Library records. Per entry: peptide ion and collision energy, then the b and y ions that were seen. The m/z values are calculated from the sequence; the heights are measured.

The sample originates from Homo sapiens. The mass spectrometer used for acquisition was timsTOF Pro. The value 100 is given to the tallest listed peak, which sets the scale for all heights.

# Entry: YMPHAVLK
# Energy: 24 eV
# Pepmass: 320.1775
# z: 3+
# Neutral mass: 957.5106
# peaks
(260.197,38) = y2
(332.711,100) = y6++
(359.265,33) = y3
(430.302,27) = y4
(529.223,26) = b4
(567.361,23) = y5
(664.414,14) = y6

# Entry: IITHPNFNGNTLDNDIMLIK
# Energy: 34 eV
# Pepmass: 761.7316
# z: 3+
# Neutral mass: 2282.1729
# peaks
(187.144,1) = y3++
(227.175,3) = b2
(260.197,3) = y2
(309.206,1) = y5++
(328.223,2) = b3
(338.692,1) = b6++
(366.720,1) = y6++
(373.281,10) = y3
(412.227,1) = b7++
(423.741,1) = y7++
(465.282,9) = b4
(469.248,1) = b8++
(481.255,1) = y8++
(497.759,5) = b9++
(504.321,16) = y4
(537.797,6) = y9++
(554.780,7) = b10++
(562.335,1) = b5
(588.321,4) = y10++
(605.304,20) = b11++
(617.405,10) = y5
(645.342,1) = y11++
(661.846,1) = b12++
(673.853,1) = y12++
(676.378,8) = b6
(719.360,1) = b13++
(730.874,1) = y13++
(732.432,10) = y6
(776.381,1) = b14++
(804.409,2) = y14++
(823.446,11) = b7
(833.895,5) = b15++
(846.475,25) = y7
(861.430,1) = y15++
(890.437,2) = b16++
(909.956,3) = y16++
(937.489,15) = b8
(955.957,1) = b17++
(961.502,100) = y8
(978.486,1) = y17++
(994.510,15) = b9
(1012.499,2) = b18++
(1029.010,2) = y18++
(1069.041,1) = b19++
(1074.586,25) = y9
(1085.552,1) = y19++
(1108.553,19) = b10
(1175.634,8) = y10
(1209.601,9) = b11
(1289.677,1) = y11
(1322.685,1) = b12
(1346.698,2) = y12
(1437.712,1) = b13
(1460.741,1) = y13
(1551.755,1) = b14
(1666.782,1) = b15

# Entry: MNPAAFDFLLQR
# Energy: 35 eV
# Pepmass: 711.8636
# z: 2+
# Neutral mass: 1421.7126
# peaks
(246.091,51) = b2
(343.143,87) = b3
(485.218,53) = b5
(529.346,45) = y4
(676.414,100) = y5
(791.441,37) = y6
(938.509,83) = y7
(1009.547,50) = y8
(1080.584,47) = y9
(1177.636,24) = y10

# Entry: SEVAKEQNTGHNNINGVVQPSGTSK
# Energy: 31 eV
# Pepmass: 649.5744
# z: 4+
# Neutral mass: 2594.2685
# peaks
(217.082,54) = b2
(316.150,4) = b3
(335.193,35) = y3
(387.187,40) = b4
(392.214,36) = y4
(479.246,60) = y5
(515.282,31) = b5
(576.299,62) = y6
(644.325,35) = b6
(648.302,52) = b12++
(704.357,38) = y7
(761.866,44) = b14++
(772.384,38) = b7
(803.426,20) = y8
(818.887,36) = b15++
(847.398,100) = b16++
(886.427,11) = b8
(896.932,40) = b17++
(946.466,32) = b18++
(1181.555,9) = b11

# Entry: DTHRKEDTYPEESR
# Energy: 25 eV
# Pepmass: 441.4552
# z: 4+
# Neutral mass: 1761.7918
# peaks
(262.151,95) = y2
(309.148,100) = y5++
(391.194,18) = y3
(492.231,92) = b8++
(520.236,85) = y4
(617.289,54) = y5
(882.406,88) = b7

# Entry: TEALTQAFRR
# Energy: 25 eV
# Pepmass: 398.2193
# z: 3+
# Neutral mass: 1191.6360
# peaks
(302.135,33) = b3
(331.220,34) = y2
(339.196,68) = y5++
(389.720,72) = y6++
(446.262,98) = y7++
(481.780,100) = y8++
(516.266,88) = b5
(546.301,50) = y9++
(549.326,45) = y4
(677.384,71) = y5
(778.432,53) = y6
(891.516,54) = y7